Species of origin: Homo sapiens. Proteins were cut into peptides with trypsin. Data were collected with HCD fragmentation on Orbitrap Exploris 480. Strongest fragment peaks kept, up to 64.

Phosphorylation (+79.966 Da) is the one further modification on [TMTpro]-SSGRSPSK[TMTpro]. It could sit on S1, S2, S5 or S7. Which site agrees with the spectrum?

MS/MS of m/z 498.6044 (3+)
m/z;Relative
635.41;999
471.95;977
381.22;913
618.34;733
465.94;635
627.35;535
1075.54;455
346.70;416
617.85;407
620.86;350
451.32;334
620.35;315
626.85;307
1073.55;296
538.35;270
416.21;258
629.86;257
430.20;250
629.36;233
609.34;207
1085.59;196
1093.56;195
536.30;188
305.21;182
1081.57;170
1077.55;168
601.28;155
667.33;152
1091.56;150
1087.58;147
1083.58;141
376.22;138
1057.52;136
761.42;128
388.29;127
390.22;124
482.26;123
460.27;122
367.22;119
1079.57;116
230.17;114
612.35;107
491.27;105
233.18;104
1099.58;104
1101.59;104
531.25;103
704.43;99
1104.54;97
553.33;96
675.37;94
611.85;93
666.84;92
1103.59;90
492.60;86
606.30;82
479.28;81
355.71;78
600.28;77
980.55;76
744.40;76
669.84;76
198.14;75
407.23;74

Take b5(2+) at 430.20, y2 at 538.35 and y3 at 635.41: this evidence fits S5 and not S7. Localization to S5 is in line with b4(2+) at 346.70, b2 at 479.28 and b3 at 536.30; localization to S2 is not. A fit to b4(2+) at 346.70, b2 at 479.28 and b3 at 536.30 is obtained with S5 and not with S1. The position is S5, as in [TMTpro]-SSGRS[Phospho]PSK[TMTpro].

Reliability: 99%
Labelled peaks: 305.21 [whole tag], 346.70 [b4(2+)], 381.22 [b5-98(2+)], 430.20 [b5(2+)], 451.32 [y1], 465.94 [prec-98(3+)], 479.28 [b2], 492.60 [prec-18(3+)], 536.30 [b3], 538.35 [y2], 635.41 [y3], 675.37 [b4-17], 704.43 [y4-98], 761.42 [b5-98]